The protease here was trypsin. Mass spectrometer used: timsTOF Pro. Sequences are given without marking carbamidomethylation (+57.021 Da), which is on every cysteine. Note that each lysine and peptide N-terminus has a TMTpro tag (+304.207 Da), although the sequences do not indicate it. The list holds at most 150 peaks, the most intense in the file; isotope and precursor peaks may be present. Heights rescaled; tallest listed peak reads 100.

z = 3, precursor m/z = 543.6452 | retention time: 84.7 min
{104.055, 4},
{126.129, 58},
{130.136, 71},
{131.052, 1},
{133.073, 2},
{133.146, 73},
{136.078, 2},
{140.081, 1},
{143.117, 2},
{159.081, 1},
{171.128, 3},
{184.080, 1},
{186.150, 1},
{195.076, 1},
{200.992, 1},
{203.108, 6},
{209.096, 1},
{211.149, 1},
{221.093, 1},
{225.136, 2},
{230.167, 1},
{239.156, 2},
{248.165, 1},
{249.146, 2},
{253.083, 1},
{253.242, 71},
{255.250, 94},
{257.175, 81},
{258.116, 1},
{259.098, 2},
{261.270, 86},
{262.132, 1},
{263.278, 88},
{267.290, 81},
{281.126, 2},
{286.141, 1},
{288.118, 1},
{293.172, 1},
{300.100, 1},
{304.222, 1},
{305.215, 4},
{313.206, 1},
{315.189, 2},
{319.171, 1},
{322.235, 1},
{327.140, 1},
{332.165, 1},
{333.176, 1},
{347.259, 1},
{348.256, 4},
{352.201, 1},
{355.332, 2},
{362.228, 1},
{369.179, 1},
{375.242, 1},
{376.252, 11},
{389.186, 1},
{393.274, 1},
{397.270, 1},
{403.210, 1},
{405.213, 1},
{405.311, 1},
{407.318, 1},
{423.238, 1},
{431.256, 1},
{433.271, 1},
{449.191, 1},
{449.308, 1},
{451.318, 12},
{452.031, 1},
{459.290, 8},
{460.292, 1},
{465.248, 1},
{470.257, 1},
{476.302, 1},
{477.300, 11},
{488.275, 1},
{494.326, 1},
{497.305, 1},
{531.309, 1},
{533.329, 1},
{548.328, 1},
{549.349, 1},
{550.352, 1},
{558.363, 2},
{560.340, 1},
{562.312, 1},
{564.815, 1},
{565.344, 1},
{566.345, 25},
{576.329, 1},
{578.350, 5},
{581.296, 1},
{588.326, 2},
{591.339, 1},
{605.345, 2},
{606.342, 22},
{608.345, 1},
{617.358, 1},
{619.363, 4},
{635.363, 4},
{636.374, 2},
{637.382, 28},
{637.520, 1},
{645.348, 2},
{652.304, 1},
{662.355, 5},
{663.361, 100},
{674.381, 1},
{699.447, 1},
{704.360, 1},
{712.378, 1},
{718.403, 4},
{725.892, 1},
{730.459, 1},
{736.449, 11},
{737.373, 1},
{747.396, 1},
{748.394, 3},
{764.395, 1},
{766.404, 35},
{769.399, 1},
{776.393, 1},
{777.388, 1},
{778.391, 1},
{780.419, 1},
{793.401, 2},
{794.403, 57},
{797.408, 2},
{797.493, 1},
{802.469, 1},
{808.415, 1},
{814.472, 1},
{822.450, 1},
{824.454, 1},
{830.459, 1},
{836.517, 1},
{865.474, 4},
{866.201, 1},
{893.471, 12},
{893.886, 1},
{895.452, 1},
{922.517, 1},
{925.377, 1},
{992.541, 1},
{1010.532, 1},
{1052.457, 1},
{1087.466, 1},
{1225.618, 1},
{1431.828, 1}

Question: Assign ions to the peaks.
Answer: 451.318 y1 +K, 566.345 y2 +D, 637.382 y3 +A, 736.449 y4 +V, 376.252 b1 +A, 477.300 b2 +T, 606.342 b3 +E, 663.361 b4 +G, 794.403 b5 +M, 893.471 b6 +V, 992.541 b7 +V, 459.290 b2-H2O, 588.326 b3-H2O, 645.348 b4-H2O, 776.393 b5-H2O, 348.256 a1, 449.308 a2, 578.350 a3, 635.363 a4, 766.404 a5, 865.474 a6, 286.141 int VAD, 288.118 int TEG, 104.055 Imm-M, 305.215 tag ion, 126.129 reporter ion, 130.136 reporter ion, 133.146 reporter ion, 460.292 b2-H2O isotope

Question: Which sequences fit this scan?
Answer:
1) ATEGMVVADK (99%)